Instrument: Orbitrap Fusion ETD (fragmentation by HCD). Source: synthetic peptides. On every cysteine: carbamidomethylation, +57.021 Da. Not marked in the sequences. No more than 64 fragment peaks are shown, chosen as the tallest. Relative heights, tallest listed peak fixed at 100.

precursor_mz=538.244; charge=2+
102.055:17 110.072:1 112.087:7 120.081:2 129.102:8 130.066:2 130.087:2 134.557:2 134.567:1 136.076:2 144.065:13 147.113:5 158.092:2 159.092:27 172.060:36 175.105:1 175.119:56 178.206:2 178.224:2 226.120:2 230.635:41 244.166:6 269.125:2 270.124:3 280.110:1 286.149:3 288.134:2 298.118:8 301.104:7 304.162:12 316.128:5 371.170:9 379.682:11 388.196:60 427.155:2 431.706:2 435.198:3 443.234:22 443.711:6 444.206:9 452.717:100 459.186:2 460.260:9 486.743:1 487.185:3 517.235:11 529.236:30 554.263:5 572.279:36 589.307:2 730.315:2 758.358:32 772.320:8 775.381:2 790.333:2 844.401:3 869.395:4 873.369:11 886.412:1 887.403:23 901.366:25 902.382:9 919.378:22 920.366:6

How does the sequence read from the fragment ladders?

The precursor's neutral mass is 1074.473 Da, given m/z 538.244 and charge 2+.

Stepping through the y ions from the C-terminus, beginning from water plus a proton (19.018):
y1 175.119: +156.101 = R
y2 304.162: +129.043 = E
y3 460.260: +156.098 = R
y4 589.307: +129.047 = E
y5 775.381: +186.074 = W
From the last y ion to the intact peptide (MH+): 300.10 = an open gap

In the b series, reading runs from the N-terminus and begins at a proton (1.007):
b? 172.060: +171.053 = possibly G + N (order not shown)
b? 301.104: +129.044 = E
b? 487.185: +186.081 = W
b? 772.320: +285.135 = possibly E + R, or V + W (order not shown)
b? 901.366: +129.046 = E
The whole peptide (MH+ - H2O) lies 156.10 above the last b ion, matching R

Result: (171.053 Da)EWERER, incomplete where a mass is shown.

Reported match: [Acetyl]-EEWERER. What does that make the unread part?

171.053: [Acetyl]-E, 171.053 by calculation
Calculated mass 1074.473 Da; observed 1074.473 Da.

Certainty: 90%
Annotated peaks:
mz,ion
175.119,y1
304.162,y2
460.260,y3
589.307,y4
775.381,y5
388.196,y5²⁺
452.717,y6²⁺
172.060,b1
301.104,b2
487.185,b3
772.320,b5
901.366,b6
158.092,y1-NH3
286.149,y2-H2O
443.234,y3-NH3
572.279,y4-NH3
758.358,y5-NH3
379.682,y5-NH3²⁺
886.412,y6-H2O
887.403,y6-NH3
443.711,y6-H2O²⁺
444.206,y6-NH3²⁺
144.065,a1
459.186,a3
873.369,a6
529.236,parent-H2O²⁺
288.134,int. EW-CO
298.118,int. EW-H2O
316.128,int. EW
102.055,imm E
112.087,imm R-NH3
159.092,imm W